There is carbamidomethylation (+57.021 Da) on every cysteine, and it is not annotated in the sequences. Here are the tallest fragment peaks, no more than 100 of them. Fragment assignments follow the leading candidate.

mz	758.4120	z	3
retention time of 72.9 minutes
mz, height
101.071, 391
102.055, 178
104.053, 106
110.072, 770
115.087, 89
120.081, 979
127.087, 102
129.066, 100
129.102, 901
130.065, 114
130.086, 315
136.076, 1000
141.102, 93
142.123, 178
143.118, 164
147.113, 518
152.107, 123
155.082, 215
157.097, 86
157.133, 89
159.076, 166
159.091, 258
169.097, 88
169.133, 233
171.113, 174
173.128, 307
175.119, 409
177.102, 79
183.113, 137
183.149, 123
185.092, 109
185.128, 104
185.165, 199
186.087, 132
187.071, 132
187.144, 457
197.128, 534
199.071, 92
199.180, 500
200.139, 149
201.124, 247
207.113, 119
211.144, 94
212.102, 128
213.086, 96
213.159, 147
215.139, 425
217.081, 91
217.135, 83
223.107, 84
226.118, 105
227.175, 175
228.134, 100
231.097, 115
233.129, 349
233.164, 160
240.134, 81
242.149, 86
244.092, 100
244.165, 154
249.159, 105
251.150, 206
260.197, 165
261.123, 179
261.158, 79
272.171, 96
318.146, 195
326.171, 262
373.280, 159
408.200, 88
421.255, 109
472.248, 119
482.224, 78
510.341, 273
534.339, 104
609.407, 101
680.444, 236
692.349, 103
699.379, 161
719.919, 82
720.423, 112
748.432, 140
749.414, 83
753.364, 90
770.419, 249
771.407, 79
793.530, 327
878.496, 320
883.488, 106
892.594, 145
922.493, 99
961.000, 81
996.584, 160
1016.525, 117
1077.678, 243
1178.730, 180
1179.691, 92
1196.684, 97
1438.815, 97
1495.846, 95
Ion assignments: 147.11 = y1 +K, 260.20 = y2 +L, 373.28 = y3 +I, 187.14 = y3^2, 510.34 = y4 +H, 609.41 = y5 +V, 680.44 = y6 +A, 793.53 = y7 +L, 892.59 = y8 +V, 1077.68 = y10 +GQ, 1178.73 = y11 +T, 1438.82 = y13 +PY, 719.92 = y13^2, 1495.85 = y14 +G, 748.43 = y14^2, 878.50 = y16^2 +PY, 215.14 = b2 +LT, 129.10 = y1-H2O, 130.09 = y1-NH3, 197.13 = b2-H2O, 326.17 = b3-H2O, 318.15 = internal-PYG, 421.26 = internal-LAVH, 101.07 = immonium Q, 102.06 = immonium E, 110.07 = immonium H, 136.08 = immonium Y, 720.42 = y13^2 13C
ID: LTESSPYGPYTGQVLAVHILK (99%)
Modifications: none
Molecular formula: C105H165N25O31
Precursor mass error: +1.7 ppm
Share of listed intensity explained: 44%
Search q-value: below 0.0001
Source protein: Nuclear exosome regulator NRDE2 (NRDE2, Q9H7Z3)
Location: 853-873
Neutral mass: 2272.214 Da
Order not shown by the fragments: L1-T2, E3-S5, P6-Y7, P9-Y10, G12-Q13

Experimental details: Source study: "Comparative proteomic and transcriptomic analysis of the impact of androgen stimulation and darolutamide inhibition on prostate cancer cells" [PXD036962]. Sample: Homo sapiens. Conditions of this sample: strain: VCaP; material: prostate cancer cell line. Proteins were digested with trypsin. Acquired on Q Exactive Plus with HCD.